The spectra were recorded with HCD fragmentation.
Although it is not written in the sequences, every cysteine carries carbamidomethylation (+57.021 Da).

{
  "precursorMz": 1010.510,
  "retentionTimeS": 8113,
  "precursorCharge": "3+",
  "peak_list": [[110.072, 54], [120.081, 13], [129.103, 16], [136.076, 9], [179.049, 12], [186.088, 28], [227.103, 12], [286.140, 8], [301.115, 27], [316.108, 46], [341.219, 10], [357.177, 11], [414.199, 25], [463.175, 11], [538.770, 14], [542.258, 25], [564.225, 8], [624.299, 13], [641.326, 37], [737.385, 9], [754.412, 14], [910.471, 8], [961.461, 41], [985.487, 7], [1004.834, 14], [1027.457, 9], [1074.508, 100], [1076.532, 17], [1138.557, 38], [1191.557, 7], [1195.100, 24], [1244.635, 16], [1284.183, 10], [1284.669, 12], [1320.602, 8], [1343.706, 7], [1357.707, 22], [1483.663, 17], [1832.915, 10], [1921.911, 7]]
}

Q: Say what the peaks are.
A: y(1) +C = 179.049; y(2) +H = 316.108; y(3) +F = 463.175; y(4) +T = 564.225; y(9) = 1076.532; y(9)(2+) = 538.770; y(10) +D = 1191.557; y(11) +E = 1320.602; y(12) +Y = 1483.663; y(16) = 1921.911; y(16)(2+) = 961.461; y(18)(2+) +PE = 1074.508; y(19)(2+) +K = 1138.557; y(20)(2+) +L = 1195.100; y(21)(2+) +V = 1244.635; y(23)(3+) +LQ = 910.471; b(2) +NA = 186.088; b(3) +D = 301.115; b(4) +L = 414.199; b(5) +Q = 542.258; b(6) +V = 641.326; b(7) +L = 754.412; b(23)(2+) = 1284.183; b(24)(2+) +F = 1357.707; b(6)-NH3 = 624.299; b(7)-NH3 = 737.385; precursor-NH3(3+) = 1004.834; int(PE) = 227.103; int(LQV) = 341.219; int(DLQ) = 357.177; Imm-H = 110.072; Imm-F = 120.081; Imm-Y = 136.076

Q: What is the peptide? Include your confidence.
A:
- NADLQVLKPEPELVYEDLRGSVTFHC 0.99